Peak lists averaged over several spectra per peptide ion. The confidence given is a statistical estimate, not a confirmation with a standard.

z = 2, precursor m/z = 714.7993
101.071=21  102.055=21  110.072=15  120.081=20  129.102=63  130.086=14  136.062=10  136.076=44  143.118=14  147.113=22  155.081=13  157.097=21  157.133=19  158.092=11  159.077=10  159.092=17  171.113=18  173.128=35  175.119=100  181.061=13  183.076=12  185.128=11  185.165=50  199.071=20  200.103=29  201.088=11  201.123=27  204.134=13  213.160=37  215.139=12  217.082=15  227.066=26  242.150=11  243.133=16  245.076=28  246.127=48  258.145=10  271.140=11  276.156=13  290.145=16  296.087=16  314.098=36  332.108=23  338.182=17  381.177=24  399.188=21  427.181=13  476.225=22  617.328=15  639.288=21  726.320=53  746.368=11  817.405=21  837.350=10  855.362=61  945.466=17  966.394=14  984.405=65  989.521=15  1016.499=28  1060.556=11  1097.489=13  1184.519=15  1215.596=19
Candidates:
1) EDSLEESYWDR - high, 99%
Theoretical neutral mass: 1427.5841 Da
Protein match: Guanosine-inosine kinase (gsk, P0AEW6)
Species: Escherichia coli
Order not fixed by the main ion series: E1-D2
Ion assignments:
102.055  a1
136.076  immonium Y
158.092  y1-NH3
159.092  immonium W
173.128  internal-SL-CO
175.119  y1
201.123  internal-SL
215.139  internal-LE-CO
217.082  a2
227.066  b2-H2O
243.133  internal-LE
245.076  b2
290.145  y2
314.098  b3-H2O
332.108  b3
427.181  b4-H2O
476.225  y3
639.288  y4
726.320  y5
837.350  y6-H2O
855.362  y6
966.394  y7-H2O
984.405  y7
1097.489  y8
1184.519  y9

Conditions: This one is from Escherichia coli. Tandem mass spectra were obtained by HCD.